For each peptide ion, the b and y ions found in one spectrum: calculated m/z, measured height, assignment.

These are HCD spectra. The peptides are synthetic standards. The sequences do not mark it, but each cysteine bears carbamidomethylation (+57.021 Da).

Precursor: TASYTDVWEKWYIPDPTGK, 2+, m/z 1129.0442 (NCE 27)
402.235 : 0.745 y4
614.314 : 1.000 y6
639.262 : 0.050 b6
727.398 : 0.208 y7
738.330 : 0.103 b7
809.917 : 0.037 y13++
890.462 : 0.133 y8
917.954 : 0.031 y15++
999.486 : 0.047 y16++
1043.002 : 0.132 y17++
1053.452 : 0.085 b9
1076.541 : 0.190 y9
1181.547 : 0.039 b10
1204.636 : 0.116 y10
1333.679 : 0.080 y11
1367.627 : 0.089 b11
1519.758 : 0.115 y12
1530.690 : 0.038 b12
1618.826 : 0.039 y13
1643.774 : 0.135 b13

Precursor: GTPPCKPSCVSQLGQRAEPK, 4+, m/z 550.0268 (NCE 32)
147.113 : 0.195 y1
159.076 : 0.232 b2
244.166 : 0.928 y2
493.215 : 0.049 b9++
513.788 : 0.056 y9++
557.304 : 0.234 y10++
585.287 : 0.042 b16+++
606.838 : 0.095 y11++
615.642 : 0.158 y16+++
647.993 : 1.000 y17+++
650.295 : 0.044 b12++
680.344 : 0.974 y18+++
686.854 : 0.060 y12++
730.370 : 0.055 y13++
778.896 : 0.445 y14++
785.426 : 0.187 y7
842.944 : 0.210 y15++
922.959 : 0.108 y16++
971.485 : 0.091 y17++
1113.601 : 0.059 y10

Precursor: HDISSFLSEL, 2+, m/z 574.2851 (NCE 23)
132.102 : 0.641 y1
261.145 : 0.142 y2
348.177 : 0.494 y3
400.701 : 0.345 b7++
444.217 : 0.310 b8++
687.310 : 0.454 b6
800.394 : 1.000 b7
887.426 : 0.637 b8
1016.468 : 0.582 b9

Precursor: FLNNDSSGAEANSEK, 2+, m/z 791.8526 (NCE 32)
147.113 : 0.111 y1
261.160 : 0.564 b2
276.155 : 0.090 y2
363.187 : 0.283 y3
375.203 : 0.209 b3
477.230 : 0.402 y4
489.246 : 0.045 b4
548.267 : 0.583 y5
604.273 : 0.123 b5
661.776 : 0.037 y13++
677.310 : 0.398 y6
748.347 : 0.283 y7
778.337 : 0.023 b7
805.369 : 0.812 y8
892.401 : 0.733 y9
979.433 : 1.000 y10
1094.460 : 0.606 y11
1208.503 : 0.492 y12
1322.546 : 0.653 y13

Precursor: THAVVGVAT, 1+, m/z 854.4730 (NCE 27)
239.114 : 0.273 b2
310.151 : 0.600 b3
409.219 : 0.928 b4
446.261 : 0.041 y5
508.288 : 0.752 b5
545.329 : 0.030 y6
565.309 : 0.600 b6
616.366 : 0.072 y7
664.378 : 1.000 b7
735.415 : 0.657 b8
753.425 : 0.037 y8

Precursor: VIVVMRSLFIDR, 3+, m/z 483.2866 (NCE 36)
175.119 : 0.391 y1
213.160 : 0.177 b2
290.146 : 0.028 y2
312.228 : 0.021 b3
403.230 : 0.027 y3
453.761 : 0.014 y7++
519.282 : 0.088 y8++
550.298 : 0.055 y4
568.816 : 0.281 y9++
618.350 : 1.000 y10++
663.382 : 0.038 y5
674.892 : 0.175 y11++
750.414 : 0.126 y6

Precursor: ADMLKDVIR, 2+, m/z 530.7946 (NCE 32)
175.119 : 0.239 y1
187.071 : 0.146 b2
288.203 : 0.078 y2
315.700 : 0.114 y5++
318.112 : 0.457 b3
372.242 : 0.165 y6++
387.271 : 0.240 y3
431.196 : 0.048 b4
437.763 : 0.564 y7++
495.276 : 0.345 y8++
502.298 : 0.679 y4
630.393 : 1.000 y5
674.318 : 0.059 b6
743.477 : 0.436 y6
773.386 : 0.041 b7
874.518 : 0.146 y7
886.470 : 0.022 b8
989.545 : 0.030 y8

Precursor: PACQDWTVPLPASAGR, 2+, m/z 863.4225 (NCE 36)
169.097 : 0.101 b2
175.119 : 0.117 y1
232.140 : 0.024 y2
303.178 : 0.033 y3
329.128 : 0.182 b3
390.210 : 0.036 y4
457.186 : 0.097 b4
461.247 : 0.026 y5
558.299 : 0.274 y6
572.213 : 0.235 b5
671.383 : 0.059 y7
758.293 : 0.026 b6
768.436 : 1.000 y8
859.340 : 0.013 b7
867.505 : 0.222 y9
968.552 : 0.341 y10
1154.632 : 0.228 y11
1269.659 : 0.122 y12
1397.717 : 0.039 y13
1557.748 : 0.015 y14

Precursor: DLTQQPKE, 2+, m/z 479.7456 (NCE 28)
148.060 : 0.127 y1
229.118 : 0.444 b2
276.155 : 0.094 y2
315.166 : 0.020 y5++
330.166 : 0.116 b3
365.690 : 0.200 y6++
373.208 : 0.709 y3
406.219 : 0.020 b7++
422.232 : 0.028 y7++
458.225 : 0.032 b4
501.267 : 0.182 y4
586.283 : 0.042 b5
629.325 : 0.209 y5
683.336 : 0.004 b6
730.373 : 1.000 y6
811.431 : 0.003 b7
843.457 : 0.003 y7

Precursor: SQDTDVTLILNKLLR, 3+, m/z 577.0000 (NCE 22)
175.119 : 0.005 y1
216.098 : 0.260 b2
331.125 : 0.052 b3
378.758 : 0.008 y6++
401.287 : 0.005 y3
432.173 : 0.011 b4
435.300 : 0.006 y7++
491.842 : 0.006 y8++
529.382 : 0.003 y4
542.366 : 0.016 y9++
547.199 : 0.005 b5
591.900 : 0.028 y10++
643.425 : 0.012 y5
646.268 : 0.003 b6
649.414 : 0.061 y11++
699.938 : 0.146 y12++
756.509 : 0.014 y6
757.451 : 1.000 y13++
821.480 : 0.009 y14++
860.400 : 0.003 b8
869.593 : 0.006 y7
982.677 : 0.003 y8
1083.725 : 0.005 y9